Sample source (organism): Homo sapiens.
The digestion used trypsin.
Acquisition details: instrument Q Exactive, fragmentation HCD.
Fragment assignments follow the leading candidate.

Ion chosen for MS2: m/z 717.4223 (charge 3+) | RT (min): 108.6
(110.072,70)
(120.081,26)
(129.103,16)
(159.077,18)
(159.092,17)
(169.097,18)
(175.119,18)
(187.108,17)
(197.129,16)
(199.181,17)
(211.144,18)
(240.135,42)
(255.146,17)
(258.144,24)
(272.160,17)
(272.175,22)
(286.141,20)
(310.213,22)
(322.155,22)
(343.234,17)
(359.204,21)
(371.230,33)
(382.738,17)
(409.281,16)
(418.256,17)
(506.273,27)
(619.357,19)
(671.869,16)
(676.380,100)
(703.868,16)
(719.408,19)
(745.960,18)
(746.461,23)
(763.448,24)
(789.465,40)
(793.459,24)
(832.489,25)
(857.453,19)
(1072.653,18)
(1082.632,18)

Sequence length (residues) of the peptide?
Its length is 20 residues.

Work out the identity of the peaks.
y(1) 175.119; y(2) 272.175; y(3) 359.204; y(4) 506.273; y(5) 619.357; y(6) 676.380; y(7) 789.465; y(10) 1072.653; b(2) 187.108; b(3) 258.144; b(4) 371.230; y(2)-NH3 255.146; b(2)-H2O 169.097; b(3)-H2O 240.135; a(4) 343.234; int SA 159.077; int VP 197.129; int SAL 272.160; int LVP 310.213; immonium H 110.072; immonium F 120.081

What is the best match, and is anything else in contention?
#1 VSALVPFHNLGLLIGLFSPR 0.99

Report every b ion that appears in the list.
b2, b3 and b4.

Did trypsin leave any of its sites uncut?
Missed sites: 0.

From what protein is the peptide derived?
Maestro heat-like repeat-containing protein family member 1 (MROH1, Q8NDA8), residues 956 to 975.